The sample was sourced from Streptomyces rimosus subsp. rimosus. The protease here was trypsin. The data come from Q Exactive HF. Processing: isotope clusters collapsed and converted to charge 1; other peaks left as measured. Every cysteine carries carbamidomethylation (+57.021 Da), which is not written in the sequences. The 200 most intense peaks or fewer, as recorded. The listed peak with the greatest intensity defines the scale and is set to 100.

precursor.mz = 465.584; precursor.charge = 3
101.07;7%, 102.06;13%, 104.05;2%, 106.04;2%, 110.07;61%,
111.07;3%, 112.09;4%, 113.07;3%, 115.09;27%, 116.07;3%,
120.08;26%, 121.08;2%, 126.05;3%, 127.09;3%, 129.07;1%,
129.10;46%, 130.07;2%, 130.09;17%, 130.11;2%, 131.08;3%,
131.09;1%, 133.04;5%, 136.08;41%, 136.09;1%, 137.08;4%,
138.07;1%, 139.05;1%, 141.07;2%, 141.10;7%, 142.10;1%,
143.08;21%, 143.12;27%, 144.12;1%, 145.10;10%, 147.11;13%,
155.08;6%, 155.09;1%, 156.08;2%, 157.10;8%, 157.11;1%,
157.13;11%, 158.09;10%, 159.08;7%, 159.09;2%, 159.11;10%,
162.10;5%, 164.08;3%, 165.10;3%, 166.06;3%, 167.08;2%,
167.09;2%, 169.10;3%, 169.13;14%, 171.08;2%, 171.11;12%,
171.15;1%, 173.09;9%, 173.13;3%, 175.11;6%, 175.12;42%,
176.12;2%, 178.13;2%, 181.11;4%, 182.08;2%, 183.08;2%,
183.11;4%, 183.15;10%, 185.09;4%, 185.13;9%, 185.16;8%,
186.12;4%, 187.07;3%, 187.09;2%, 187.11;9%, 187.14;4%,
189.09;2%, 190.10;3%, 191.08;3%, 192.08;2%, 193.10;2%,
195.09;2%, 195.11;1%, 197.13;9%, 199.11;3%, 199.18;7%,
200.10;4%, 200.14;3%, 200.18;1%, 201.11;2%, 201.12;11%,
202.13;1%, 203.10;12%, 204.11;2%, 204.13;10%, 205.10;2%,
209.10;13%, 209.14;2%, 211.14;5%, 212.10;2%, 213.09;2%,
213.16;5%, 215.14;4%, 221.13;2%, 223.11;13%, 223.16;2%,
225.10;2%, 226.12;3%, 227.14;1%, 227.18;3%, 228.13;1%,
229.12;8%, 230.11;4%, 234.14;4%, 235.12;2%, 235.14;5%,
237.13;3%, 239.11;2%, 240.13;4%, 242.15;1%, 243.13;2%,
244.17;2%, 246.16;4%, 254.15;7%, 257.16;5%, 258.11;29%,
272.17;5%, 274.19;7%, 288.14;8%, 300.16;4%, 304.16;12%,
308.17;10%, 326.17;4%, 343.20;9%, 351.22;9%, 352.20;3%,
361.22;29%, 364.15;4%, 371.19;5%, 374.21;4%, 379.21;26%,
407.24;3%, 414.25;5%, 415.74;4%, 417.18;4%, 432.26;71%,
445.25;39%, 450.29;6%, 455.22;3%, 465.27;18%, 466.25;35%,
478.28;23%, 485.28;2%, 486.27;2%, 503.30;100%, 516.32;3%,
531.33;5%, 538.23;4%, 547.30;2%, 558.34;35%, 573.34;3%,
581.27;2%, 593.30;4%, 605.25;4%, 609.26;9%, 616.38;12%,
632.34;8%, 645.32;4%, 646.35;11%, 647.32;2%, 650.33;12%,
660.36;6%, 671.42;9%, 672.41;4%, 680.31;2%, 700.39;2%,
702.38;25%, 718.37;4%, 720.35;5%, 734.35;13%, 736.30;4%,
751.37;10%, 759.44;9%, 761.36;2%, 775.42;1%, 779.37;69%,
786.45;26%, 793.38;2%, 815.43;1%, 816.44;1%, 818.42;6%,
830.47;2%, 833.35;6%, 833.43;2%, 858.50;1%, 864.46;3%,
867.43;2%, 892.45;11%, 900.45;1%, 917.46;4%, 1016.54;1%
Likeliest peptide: AVAHVN(deam)GEIAASVR
ID confidence: confident
Monoisotopic mass: 1393.7314 Da
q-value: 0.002
Protein match: Enolase (eno1, A0ABY3YS50)
Order taken from the database: A1-V2
Annotated peaks: imm(E) at 102.06; imm(H) at 110.07; imm(H) isotope at 111.07; imm(R-NH3) at 112.09; a2 at 143.12; a2 isotope at 144.12; y1-H2O at 157.11; y1-NH3 at 158.09; b2 at 171.11; y1 at 175.12; y1 isotope at 176.12; internal AAS-H2O at 212.10; internal AAS at 230.11; b3 at 242.15; y2-NH3 at 257.16; y2 at 274.19; internal GEI at 300.16; internal VAH at 308.17; internal IAAS at 343.20; a4 at 351.22; y3 at 361.22; internal GEIA at 371.19; b4 at 379.21; y4-H2O at 414.25; y4 at 432.26; a5 at 450.29; b5 at 478.28; y5-H2O at 485.28; y5 at 503.30; b6 at 593.30; y6 at 616.38; b7 at 650.33; a8 at 751.37; b8-H2O at 761.36; b8 at 779.37; a9 at 864.46; b9 at 892.45; y9-NH3 at 900.45; y10 at 1016.54